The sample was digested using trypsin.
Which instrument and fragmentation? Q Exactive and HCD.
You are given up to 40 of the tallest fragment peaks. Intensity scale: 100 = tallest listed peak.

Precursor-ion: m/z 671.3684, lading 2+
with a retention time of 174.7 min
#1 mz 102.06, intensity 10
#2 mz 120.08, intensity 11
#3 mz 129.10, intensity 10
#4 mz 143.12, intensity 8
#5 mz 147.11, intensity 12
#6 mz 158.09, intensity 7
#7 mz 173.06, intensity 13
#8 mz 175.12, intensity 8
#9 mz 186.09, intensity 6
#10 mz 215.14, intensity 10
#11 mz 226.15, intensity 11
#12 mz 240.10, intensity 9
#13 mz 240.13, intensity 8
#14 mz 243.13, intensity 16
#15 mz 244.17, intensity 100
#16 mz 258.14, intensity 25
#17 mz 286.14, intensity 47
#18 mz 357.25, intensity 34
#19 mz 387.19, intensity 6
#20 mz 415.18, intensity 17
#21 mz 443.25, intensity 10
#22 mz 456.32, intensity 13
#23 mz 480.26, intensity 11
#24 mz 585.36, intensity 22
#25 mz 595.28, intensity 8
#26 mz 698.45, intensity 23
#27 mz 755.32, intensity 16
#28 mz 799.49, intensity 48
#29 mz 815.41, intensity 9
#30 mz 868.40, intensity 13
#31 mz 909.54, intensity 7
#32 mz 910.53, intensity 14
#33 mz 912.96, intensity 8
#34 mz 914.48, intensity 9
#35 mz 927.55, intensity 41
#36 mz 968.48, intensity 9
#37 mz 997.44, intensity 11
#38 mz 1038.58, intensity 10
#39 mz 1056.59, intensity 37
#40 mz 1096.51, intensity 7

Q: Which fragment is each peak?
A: [(147.11, "y1 +K"), (244.17, "y2 +P"), (357.25, "y3 +L"), (456.32, "y4 +V"), (585.36, "y5 +E"), (698.45, "y6 +L"), (799.49, "y7 +T"), (927.55, "y8 +Q"), (1056.59, "y9 +E"), (173.06, "b2 +DG"), (286.14, "b3 +L"), (415.18, "b4 +E"), (129.10, "y1-H2O"), (226.15, "y2-H2O"), (909.54, "y8-H2O"), (910.53, "y8-NH3"), (1038.58, "y9-H2O"), (868.40, "b8-H2O"), (258.14, "a3"), (387.19, "a4"), (215.14, "TL internal"), (243.13, "LE internal"), (443.25, "TLEV internal"), (102.06, "imm(E)")]

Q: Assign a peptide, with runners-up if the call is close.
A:
#1 DGLEQTLEVLPK 0.99

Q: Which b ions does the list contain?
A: b2, b3 and b4.